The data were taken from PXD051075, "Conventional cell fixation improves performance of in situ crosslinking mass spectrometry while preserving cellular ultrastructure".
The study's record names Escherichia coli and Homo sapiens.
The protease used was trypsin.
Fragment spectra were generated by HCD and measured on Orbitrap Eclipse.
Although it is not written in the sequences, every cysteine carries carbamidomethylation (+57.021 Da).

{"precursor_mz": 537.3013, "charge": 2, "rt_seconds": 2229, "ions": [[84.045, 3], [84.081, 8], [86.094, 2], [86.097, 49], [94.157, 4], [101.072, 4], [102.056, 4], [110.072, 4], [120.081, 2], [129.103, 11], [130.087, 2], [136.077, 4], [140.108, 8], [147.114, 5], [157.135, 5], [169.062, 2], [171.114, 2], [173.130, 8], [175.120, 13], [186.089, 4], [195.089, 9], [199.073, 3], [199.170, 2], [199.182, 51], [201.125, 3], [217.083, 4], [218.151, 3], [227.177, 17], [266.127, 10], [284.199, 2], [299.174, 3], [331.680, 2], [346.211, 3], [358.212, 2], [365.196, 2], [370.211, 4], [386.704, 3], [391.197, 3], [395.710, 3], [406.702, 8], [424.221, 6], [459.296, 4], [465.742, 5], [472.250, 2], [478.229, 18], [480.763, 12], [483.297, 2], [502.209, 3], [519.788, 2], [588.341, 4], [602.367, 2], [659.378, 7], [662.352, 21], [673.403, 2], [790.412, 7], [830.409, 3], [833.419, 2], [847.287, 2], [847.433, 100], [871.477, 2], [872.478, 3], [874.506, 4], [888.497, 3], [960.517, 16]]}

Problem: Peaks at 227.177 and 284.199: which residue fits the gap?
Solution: Gap 57.022: glycine (G), residue mass 57.021.

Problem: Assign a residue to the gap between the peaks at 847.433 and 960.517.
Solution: Peak-to-peak difference 113.084; matches leucine or isoleucine (L/I), residue mass 113.084.

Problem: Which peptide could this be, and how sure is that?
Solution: {"ILGQK[+56.0262]STDR": "strong, 90%"}

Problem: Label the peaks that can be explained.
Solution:
y7+: 847.433
a2+: 199.182
imm. L/I: 86.097
y5+: 662.352
y4+: 478.229
b2+: 227.177
y8+: 960.517
y1+: 175.120
y8++: 480.763
y6+: 790.412
y7++: 424.221
internal GQ: 186.089
internal GQK[+56.0262]: 370.211
imm. Q: 101.072
internal TD: 217.083
y7-NH3+: 830.409
y6++: 395.710
imm. Q-NH3: 84.045
internal TD-H2O: 199.073
y6-H2O++: 386.704
y3+: 391.197
internal LGQ: 299.174
y8-NH3++: 472.250
b3+: 284.199
y5++: 331.680
internal LG: 171.114
internal LGQK[+56.0262]: 483.297

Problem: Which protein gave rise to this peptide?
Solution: Dihydrolipoyl dehydrogenase, mitochondrial (DLD, P09622, Homo sapiens), residues 441 to 449.

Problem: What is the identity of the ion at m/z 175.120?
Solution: The identity of the m/z 175.120 peak is y1+: the last residue (R), charge 1+.

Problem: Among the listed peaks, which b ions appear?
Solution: b2 and b3.